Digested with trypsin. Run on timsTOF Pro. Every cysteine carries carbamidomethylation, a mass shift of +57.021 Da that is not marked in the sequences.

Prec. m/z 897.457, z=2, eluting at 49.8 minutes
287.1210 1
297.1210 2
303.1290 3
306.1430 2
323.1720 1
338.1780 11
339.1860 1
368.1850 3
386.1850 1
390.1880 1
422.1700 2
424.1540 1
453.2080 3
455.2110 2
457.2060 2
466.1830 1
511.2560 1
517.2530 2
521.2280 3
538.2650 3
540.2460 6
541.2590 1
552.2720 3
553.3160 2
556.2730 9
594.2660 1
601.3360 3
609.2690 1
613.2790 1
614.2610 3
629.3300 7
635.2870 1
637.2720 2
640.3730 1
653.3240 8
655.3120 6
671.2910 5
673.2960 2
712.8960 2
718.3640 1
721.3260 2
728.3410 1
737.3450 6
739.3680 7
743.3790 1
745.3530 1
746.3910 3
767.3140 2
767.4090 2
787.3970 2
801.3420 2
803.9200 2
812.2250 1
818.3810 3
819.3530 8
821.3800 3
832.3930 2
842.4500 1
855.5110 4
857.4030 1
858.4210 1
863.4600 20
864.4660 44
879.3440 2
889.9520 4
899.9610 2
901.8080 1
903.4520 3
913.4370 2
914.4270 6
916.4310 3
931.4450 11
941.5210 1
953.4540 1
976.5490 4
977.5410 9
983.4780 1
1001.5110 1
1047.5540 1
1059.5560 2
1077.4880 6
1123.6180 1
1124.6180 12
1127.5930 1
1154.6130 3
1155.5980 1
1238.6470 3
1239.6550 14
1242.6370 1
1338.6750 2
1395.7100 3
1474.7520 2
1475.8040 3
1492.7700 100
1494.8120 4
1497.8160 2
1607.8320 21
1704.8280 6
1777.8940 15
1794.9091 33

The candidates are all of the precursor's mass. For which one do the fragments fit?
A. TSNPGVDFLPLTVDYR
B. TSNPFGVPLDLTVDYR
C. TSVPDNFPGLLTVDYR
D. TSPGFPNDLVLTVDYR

The answer is A, TSNPGVDFLPLTVDYR. Ion matches (b and y): 16 for A, 7 for B, 5 for C and 5 for D.

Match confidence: very strong, 99%
What each peak is: b3 303.1290 | y2 338.1780 | y3 453.2080 | b5 457.2060 | b6-H2O 538.2650 | y4 552.2720 | y9-H2O++ 553.3160 | b6 556.2730 | internal PGVDFL 629.3300 | y5 653.3240 | b7 671.2910 | y13++ 746.3910 | b8-NH3 801.3420 | b8 818.3810 | y7 863.4600 | a9 903.4520 | b9-H2O 913.4370 | b9-NH3 914.4270 | b9 931.4450 | y8 976.5490 | y9 1123.6180 | y10 1238.6470 | b12 1242.6370 | y13-NH3 1474.7520